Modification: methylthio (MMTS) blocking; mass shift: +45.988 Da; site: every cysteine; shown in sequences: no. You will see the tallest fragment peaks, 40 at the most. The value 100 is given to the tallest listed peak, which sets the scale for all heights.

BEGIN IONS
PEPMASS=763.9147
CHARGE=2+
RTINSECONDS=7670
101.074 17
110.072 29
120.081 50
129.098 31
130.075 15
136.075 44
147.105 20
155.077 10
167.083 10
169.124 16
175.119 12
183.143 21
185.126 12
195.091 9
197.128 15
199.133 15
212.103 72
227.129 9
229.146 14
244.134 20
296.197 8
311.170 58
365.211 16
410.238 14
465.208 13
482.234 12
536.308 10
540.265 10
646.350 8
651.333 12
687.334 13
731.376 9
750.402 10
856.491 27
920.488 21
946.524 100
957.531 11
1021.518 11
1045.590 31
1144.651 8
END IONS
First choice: GNPNVVPVVDEFLK
Posterior probability: 90%
Alternative assignments: none close
PTMs: none
Precursor error: +0.5 ppm
Backbone bonds with an ion: 6 of 13
Neutral mass: 1525.815 Da
Stretches of unproven order: G1-N4, P7-V8, E11-K14
Matched peaks: imm F (120.081) | internal VVP (296.197) | internal PNV (311.170) | internal PNVV (410.238) | b5-NH3 (465.208) | b5 (482.234) | y4 (536.308) | internal PVVDE (540.265) | y5 (651.333) | internal PVVDEF (687.334) | y6 (750.402) | y8 (946.524) | y9 (1045.590) | y10 (1144.651)

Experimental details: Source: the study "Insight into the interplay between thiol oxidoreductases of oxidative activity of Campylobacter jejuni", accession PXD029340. Origin (species): Campylobacter jejuni subsp. jejuni 81116. Sample conditions: strain: 81116; genome: CP000814; material: cells; extract: periplasmic proteins (osmotic shock, TCA precipitation); medium: BHI with 5% fetal bovine serum; time: 16-18 h; setting: microaerobic, 37 °C. The digesting enzyme was trypsin. Which instrument? Q Exactive.